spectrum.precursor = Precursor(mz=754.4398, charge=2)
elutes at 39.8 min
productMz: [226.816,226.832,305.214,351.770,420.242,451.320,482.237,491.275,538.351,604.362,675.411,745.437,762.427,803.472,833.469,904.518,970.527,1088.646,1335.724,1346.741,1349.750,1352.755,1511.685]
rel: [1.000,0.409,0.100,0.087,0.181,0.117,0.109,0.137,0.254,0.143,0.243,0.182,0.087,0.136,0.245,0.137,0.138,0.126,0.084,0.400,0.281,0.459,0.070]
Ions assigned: 305.214 = tag ion; 420.242 = b1; 451.320 = y1; 491.275 = b2; 538.351 = y2; 604.362 = b3; 675.411 = y3; 745.437 = prec-H2O^2+; 762.427 = b5; 803.472 = y5; 833.469 = b6; 904.518 = y6; 970.527 = b7; 1088.646 = y8
Peptide: [TMTpro]-DALTGAHSK[TMTpro], 0.99
Chemical formula: C53[13C]14H112N14[15N]4O20 | Precursor error: -0.1 ppm | Explained intensity: 43% | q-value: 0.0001 | Protein: diguanylate cyclase (Bd0742, Q6MPU8) | Residues: 160-168 | Protein's organism: Bdellovibrio bacteriovorus | Order not shown by the fragments: none

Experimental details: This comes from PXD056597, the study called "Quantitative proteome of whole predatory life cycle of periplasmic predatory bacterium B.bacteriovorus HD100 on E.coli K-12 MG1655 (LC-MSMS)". Origin (species): Bdellovibrio bacteriovorus HD100. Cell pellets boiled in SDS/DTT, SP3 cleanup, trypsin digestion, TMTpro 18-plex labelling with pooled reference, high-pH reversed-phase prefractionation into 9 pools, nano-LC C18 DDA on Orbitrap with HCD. The sample: strain: HD100 and K-12 MG1655; material: cell pellet; genotype: wild type; medium: Ca/HEPES buffer. The enzyme used for digestion was trypsin. The instrument in this experiment was Orbitrap Fusion Lumos.